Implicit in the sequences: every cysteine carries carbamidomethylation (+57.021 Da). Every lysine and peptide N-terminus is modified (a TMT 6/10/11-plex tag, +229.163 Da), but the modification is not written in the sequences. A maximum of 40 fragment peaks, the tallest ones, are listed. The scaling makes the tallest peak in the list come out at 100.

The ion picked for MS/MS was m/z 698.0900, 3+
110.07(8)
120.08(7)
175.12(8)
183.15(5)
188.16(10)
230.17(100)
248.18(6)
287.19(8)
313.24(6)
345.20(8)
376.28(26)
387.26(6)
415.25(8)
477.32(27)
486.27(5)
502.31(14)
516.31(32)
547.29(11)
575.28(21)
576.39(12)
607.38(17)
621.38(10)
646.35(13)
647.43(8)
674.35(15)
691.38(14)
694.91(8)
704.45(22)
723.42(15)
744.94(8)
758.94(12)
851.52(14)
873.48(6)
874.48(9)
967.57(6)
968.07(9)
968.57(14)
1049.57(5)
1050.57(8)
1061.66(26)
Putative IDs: {"GQCVKPLFGAVTK": 0.99}
Mods: only the fixed ones
Chemical formula: C87[13C]12H165N20[15N]3O23S
Theoretical neutral mass: 2091.2483 Da
Precursor error: -0.1 ppm
Share of listed intensity explained: 71%
Cleavages seen: 11 of 12
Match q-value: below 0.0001
Protein match: Fibrillin-1 (Fbn1, Q61554)
Position in protein: 670-682
Organism: Mus musculus
Neutral mass: 2091.248 Da
Peak assignments: immonium F = 120.08, whole tag = 230.17, b1 = 287.19, y1 = 376.28, a2 = 387.26, b2 = 415.25, y2 = 477.32, internal-PLFGA = 486.27, b5^2+ = 516.31, a3 = 547.29, b3 = 575.28, y3 = 576.39, b7^2+ = 621.38, a4 = 646.35, y4 = 647.43, b4 = 674.35, b8^2+ = 694.91, y5 = 704.45, b9^2+ = 723.42, b10^2+ = 758.94, y6 = 851.52, y8 = 1061.66

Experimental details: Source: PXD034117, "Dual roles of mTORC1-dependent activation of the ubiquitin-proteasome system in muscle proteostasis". The sample was taken from Mus musculus. Experimental condition: material: skeletal muscle. Proteins were digested with trypsin. The mass spectrometer was Q Exactive HF.